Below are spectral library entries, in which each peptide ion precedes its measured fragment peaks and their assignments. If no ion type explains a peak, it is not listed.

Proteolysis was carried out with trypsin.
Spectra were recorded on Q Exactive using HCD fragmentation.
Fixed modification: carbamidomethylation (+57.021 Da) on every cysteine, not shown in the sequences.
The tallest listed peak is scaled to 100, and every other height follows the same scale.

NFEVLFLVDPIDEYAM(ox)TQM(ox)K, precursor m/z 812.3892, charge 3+
120.081  53 F immonium;
136.076  29 Y immonium;
183.149  55 int(PI-28);
185.165  13 int(VL-28);
211.144  17 int(PI);
213.159  18 int(VL);
229.118  14 int(EV);
233.164  36 int(LF-28);
234.123  74 a2;
261.159  58 int(LF);
262.118  89 b2;
294.148  22 y2;
326.170  45 int(DPI);
328.186  17 int(LVD);
360.227  19 int(VLF);
374.133  13 b3-17;
374.243  15 int(LFL);
376.186  15 int(FEV);
391.160  100 b3;
441.197  18 int(DPID);
455.213  15 int(PIDE);
473.200  13 b4-17;
490.227  44 b4;
523.254  27 y4;
603.312  23 b5;
606.290  21 y5-64;
670.288  21 y5;
677.327  30 y6-64;
679.802  16 y11^2+;
733.357  18 b6-17;
741.326  33 y6;
750.381  24 b6;
840.390  22 y7-64;
904.389  22 y7;
969.431  14 y8-64;
1084.460  39 y9-64;
1148.459  31 y9;
1294.599  19 y11-64
Assignment confidence: 0.99

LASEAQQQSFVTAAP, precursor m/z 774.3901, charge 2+
116.071  100 y1;
120.081  53 F immonium;
157.133  9 a2;
173.092  17 int(TA);
185.128  14 b2;
187.107  40 y2;
217.081  8 int(SE);
235.107  5 int(SF);
244.129  10 int(TAA);
254.149  9 b3-18;
257.124  8 int(QQ);
272.160  8 b3;
288.118  7 int(ASE);
359.156  5 int(ASEA);
383.191  6 b4-18;
401.206  7 b4;
472.234  19 b5;
600.294  13 b6;
728.357  12 b7;
856.412  13 b8;
925.437  24 b9-18;
943.448  20 b9;
1072.494  11 b10-18;
1090.505  17 b10
Assignment confidence: 0.99

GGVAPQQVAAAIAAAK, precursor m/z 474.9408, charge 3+
115.086  36 int(AA-28);
129.102  44 y1-18;
130.086  15 y1-17;
143.082  19 int(AA);
147.112  33 y1;
157.133  20 int(AI-28);
169.097  27 int(AP);
185.128  15 int(AI);
186.124  25 a3;
201.122  28 y2-17;
214.118  100 b3;
218.149  38 y2;
226.119  62 int(PQ);
256.165  20 int(AAI);
257.161  20 a4;
285.155  63 b4;
289.186  26 y3;
327.201  23 int(AAAI);
354.178  49 int(PQQ);
356.190  16 int(QQV);
360.223  55 y4;
473.307  27 y5;
524.282  19 int(PQQVA);
544.346  43 y6;
615.380  58 y7;
638.325  29 b7;
686.421  78 y8;
785.478  30 y9;
913.540  17 y10
Assignment confidence: 0.99